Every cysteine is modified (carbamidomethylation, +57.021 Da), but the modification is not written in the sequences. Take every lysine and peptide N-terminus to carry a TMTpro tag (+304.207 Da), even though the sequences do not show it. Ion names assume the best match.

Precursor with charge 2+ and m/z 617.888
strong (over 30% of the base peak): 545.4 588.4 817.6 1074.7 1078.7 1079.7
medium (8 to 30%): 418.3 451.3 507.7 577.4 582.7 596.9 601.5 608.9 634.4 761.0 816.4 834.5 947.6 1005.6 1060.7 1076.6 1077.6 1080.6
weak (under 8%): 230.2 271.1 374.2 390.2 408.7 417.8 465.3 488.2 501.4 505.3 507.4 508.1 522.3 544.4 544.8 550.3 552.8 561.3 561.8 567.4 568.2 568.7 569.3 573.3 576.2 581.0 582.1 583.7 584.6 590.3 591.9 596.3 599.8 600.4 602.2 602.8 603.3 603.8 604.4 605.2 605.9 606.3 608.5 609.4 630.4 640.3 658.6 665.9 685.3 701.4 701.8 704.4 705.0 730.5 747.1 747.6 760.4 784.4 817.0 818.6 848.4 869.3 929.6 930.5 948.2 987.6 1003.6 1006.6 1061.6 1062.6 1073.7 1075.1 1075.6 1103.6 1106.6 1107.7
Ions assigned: 601.5 y5, 730.5 y6 +E, 817.6 y7 +S, 418.3 b1 +L, 505.3 b2 +S, 634.4 b3 +E, 747.6 b4 +L, 834.5 b5 +S, 947.6 b6 +L, 1060.7 b7 +I, 816.4 b5-H2O, 929.6 b6-H2O, 608.9 precursor-H2O^2, 818.6 y7 13C, 930.5 b6-H2O 13C, 1061.6 b7 13C
Ranked matches: {"LSELSLIR": 0.99}
Chemical formula: C49[13C]7H100N12[15N]2O16
Matched intensity: 26%
Bond coverage: 7 of 7
Protein: Erythropoiesis-stimulating protein (KY5_0477c, A0A291Q1X6)
Protein positions: 61-68
Precursor neutral mass: 1233.761 Da

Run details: In terms of species, the sample is from Streptomyces formicae. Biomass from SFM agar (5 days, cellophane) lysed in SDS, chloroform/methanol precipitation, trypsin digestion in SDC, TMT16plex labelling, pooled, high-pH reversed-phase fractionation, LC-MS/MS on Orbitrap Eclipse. Sample conditions: material: whole-cell biomass; medium: SFM agar; time: 5 days growth. Digestion: trypsin. Fragment spectra were generated by CID and measured on Orbitrap Eclipse. Fragment masses are of low resolution, good to about 0.5 m/z.